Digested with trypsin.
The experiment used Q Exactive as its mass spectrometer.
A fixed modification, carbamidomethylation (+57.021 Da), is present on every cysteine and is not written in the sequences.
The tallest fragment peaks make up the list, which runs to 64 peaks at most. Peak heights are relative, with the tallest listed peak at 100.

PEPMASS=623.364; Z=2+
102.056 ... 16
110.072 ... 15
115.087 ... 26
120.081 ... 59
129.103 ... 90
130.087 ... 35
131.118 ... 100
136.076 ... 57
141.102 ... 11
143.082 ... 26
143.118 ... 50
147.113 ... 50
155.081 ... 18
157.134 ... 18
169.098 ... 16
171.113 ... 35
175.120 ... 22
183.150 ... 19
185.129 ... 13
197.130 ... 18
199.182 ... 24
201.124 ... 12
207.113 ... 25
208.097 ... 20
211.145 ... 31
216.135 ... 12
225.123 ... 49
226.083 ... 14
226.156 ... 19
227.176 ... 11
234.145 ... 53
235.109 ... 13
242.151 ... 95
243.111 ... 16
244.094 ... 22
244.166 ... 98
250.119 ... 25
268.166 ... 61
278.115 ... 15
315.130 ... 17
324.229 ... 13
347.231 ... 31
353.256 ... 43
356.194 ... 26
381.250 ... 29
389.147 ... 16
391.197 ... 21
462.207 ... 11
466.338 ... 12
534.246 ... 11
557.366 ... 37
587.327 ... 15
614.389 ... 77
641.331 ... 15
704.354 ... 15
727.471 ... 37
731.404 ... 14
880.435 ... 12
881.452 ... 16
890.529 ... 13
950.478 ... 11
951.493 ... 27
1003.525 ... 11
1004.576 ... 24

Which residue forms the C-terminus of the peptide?
Lysine [K].

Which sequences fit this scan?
{"LQNYLGPLISK": "99%"}

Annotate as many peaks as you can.
y1 (147.113), y2 (234.145), y3 (347.231), y5 (557.366), y6 (614.389), y7 (727.471), y8 (890.529), y9 (1004.576), b2 (242.151), b3 (356.194), y1-H2O (129.103), y1-NH3 (130.087), y2-H2O (216.135), b2-NH3 (225.123), int. LGP (268.166), int. PLI (324.229), int. LGPL (381.250), int. NYL (391.197), Imm-Y (136.076)